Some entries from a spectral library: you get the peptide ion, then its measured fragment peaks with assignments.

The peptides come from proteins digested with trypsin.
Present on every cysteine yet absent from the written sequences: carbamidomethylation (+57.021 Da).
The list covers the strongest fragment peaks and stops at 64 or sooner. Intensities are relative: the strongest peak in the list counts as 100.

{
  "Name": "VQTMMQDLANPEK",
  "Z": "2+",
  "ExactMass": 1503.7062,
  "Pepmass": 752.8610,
  "mz_array": [104.053,117.103,129.102,130.086,147.113,152.071,157.097,194.081,199.108,200.139,205.101,211.108,212.102,213.088,227.103,228.135,230.113,233.095,250.118,258.145,260.107,266.150,276.156,285.156,294.145,311.171,312.152,326.116,329.182,344.126,349.189,355.198,364.136,366.213,373.208,375.135,425.187,442.213,460.223,469.244,470.227,487.251,488.261,492.197,515.263,521.246,542.262,558.289,591.262,607.225,671.374,694.320,735.339,743.853,767.394,786.399,896.445,897.432,905.389,914.459,1045.500,1176.540,1260.574,1277.588],
  "intensity_array": [5,42,6,7,12,4,8,15,7,5,13,51,7,4,11,100,8,9,4,5,6,4,5,5,6,29,7,5,45,5,4,6,4,4,89,6,5,8,6,5,10,32,6,5,4,5,4,25,4,5,19,9,4,4,4,36,4,19,5,33,52,35,4,89],
  "annotation": ["imm. M","","y1-18","y1-17","y1","","","","internal PE-28","a2","internal TM-28","b2-17","internal NP","","internal PE","b2","internal QT","internal TM","","y2-18","internal MQ","","y2","","","b3-18","b3-17","","b3","","","y3-18","internal TMM","","y3","internal MQD","","b4-18","b4","y4-18","y4-17","y4","","internal QTMM","","","","y5","b5","","y6","y12-18^2","","precursor-18^2","","y7","y8-18","y8-17","","y8","y9","y10","","y11"]
}
Confidence in the match: 99%

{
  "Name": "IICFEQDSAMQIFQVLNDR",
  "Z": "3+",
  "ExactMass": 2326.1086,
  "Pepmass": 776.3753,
  "mz_array": [86.093,86.107,104.049,120.075,136.069,175.114,199.174,251.094,260.104,276.127,279.094,280.104,290.147,308.104,343.158,359.238,387.157,387.204,389.216,394.115,394.133,404.182,404.201,437.146,517.269,517.284,534.272,550.230,565.210,616.346,617.330,665.392,680.234,716.388,727.399,744.398,744.419,801.437,801.468,815.486,816.463,838.313,856.421,891.462,891.478,891.487,891.499,892.445,906.415,948.488,948.524,948.551,993.450,1004.568,1005.554,1061.590,1061.618,1064.463,1064.494,1115.580,1132.631,1195.505,1263.661,1323.627],
  "intensity_array": [17,13,17,20,13,31,20,28,20,22,22,15,15,15,14,18,16,33,16,44,15,31,18,26,53,21,17,18,14,71,23,17,22,20,29,63,18,20,21,17,20,18,14,100,49,46,58,27,15,18,53,21,19,49,18,28,20,17,40,21,33,22,15,21],
  "annotation": ["","","","","","","","","","","","","y2","","internal LND","","y3-17","b3","internal QIF","","","y3","","internal CFE","y4","","b4","internal ICFE","internal CFEQ","y5","","","","","","y6","","","","","","","","y7","","","","","b7","","","","b8","y8","","","","b9","","y9-17","y9","b10","y10",""]
}
Confidence in the match: 99%

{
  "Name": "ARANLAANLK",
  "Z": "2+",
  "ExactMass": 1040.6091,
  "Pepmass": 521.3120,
  "mz_array": [74.060,84.045,84.081,86.096,87.055,101.071,104.053,110.071,120.081,129.102,130.086,147.113,160.076,167.056,171.076,172.076,186.087,186.124,189.102,201.124,217.097,237.106,243.109,246.181,260.106,260.197,290.149,299.059,300.134,310.165,318.146,342.177,343.197,348.138,357.213,359.698,360.225,374.147,401.183,470.273,471.256,473.218,488.283,526.309,554.295,597.345,597.350,618.233,619.322,640.389,668.382,754.432,766.391,776.376,782.427,818.388,835.412,845.396,863.409,867.515,895.514,936.459,1024.595,1041.617],
  "intensity_array": [57,3,21,28,9,4,14,4,6,29,18,37,10,3,3,3,3,2,39,2,12,7,9,7,4,8,3,22,5,3,2,3,2,17,3,3,11,6,6,6,16,2,22,4,4,5,8,4,53,2,15,2,14,11,35,14,32,10,36,13,10,9,7,100],
  "annotation": ["","","imm. K-17","imm. L/I","imm. N","","","","","y1-18","y1-17","y1","","","","","","","","","","","","","","y2","","","","","","","","","y3-17","","","","","","","","","b5","","b6","","","","a7","b7","a8","","","b8","","","","","a9","b9","","","precursor"]
}
Confidence in the match: 99%

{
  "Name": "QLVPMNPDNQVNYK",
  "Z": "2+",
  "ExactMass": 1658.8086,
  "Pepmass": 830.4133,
  "mz_array": [120.082,129.102,147.113,147.625,153.103,168.168,172.136,196.144,197.129,201.106,206.207,214.155,224.140,225.123,229.101,242.151,283.142,323.207,324.191,341.219,343.144,351.208,424.217,489.448,497.285,637.350,660.308,660.806,683.355,765.394,884.520,977.471,1056.492,1091.514,1219.556,1319.602,1400.206],
  "intensity_array": [3,4,5,3,3,3,4,7,24,8,4,37,20,10,6,76,4,24,9,81,23,4,8,5,18,6,10,10,5,10,8,55,10,18,7,100,6],
  "annotation": ["","y1-18","y1","","","","","","internal VP","internal PM-28","","a2","b2-18","b2-17","internal PM","b2","","b3-18","b3-17","b3","internal PMN","","y3","","","","y11^2","y11^2 13C","b6","y6","","y8","","y9","","y11",""]
}
Confidence in the match: 99%